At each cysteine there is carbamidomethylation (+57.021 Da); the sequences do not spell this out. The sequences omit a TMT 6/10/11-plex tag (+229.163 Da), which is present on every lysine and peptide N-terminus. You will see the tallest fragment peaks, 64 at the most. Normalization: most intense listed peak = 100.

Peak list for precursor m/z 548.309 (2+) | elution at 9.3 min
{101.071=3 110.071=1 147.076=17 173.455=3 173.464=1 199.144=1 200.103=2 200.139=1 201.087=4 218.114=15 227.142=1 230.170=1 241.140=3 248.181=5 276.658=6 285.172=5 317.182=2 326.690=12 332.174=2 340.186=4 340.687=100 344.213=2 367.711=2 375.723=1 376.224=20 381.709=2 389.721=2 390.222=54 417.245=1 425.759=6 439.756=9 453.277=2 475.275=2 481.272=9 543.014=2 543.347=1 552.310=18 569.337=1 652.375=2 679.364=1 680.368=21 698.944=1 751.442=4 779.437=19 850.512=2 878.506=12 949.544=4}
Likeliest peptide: NHAQVVAQ
Est. probability: 0.99
Mods: only the fixed ones
Chemical formula: C44[13C]4H79N14[15N]O14
Intensity explained: 79%
Cleavages seen: 7 of 7
From protein: Phosphoglycerate kinase 2 (PGK2, P07205)
Peptide ends: one end was not made by the enzyme
Assigned peaks: 101.07 is Imm-Q, 110.07 is Imm-H, 147.08 is y1, 199.14 is internal VV, 200.10 is y2-H2O, 201.09 is y2-NH3, 218.11 is y2, 230.17 is cleaved tag, 317.18 is y3, 332.17 is b4-NH3++, 340.69 is b4++, 344.21 is b1, 381.71 is b5-NH3++, 390.22 is b5++, 439.76 is b6++, 453.28 is a2, 475.28 is b7++, 481.27 is b2, 552.31 is b3, 652.38 is a4, 680.37 is b4, 751.44 is a5, 779.44 is b5, 850.51 is a6, 878.51 is b6, 949.54 is b7

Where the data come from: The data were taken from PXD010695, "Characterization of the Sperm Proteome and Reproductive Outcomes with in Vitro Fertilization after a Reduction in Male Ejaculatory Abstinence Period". The sample material stems from Homo sapiens. Sample details: material: sperm from semen; clinical group: normal. The digesting enzyme was trypsin. The measurements used Orbitrap Fusion as the mass spectrometer and HCD for fragmentation.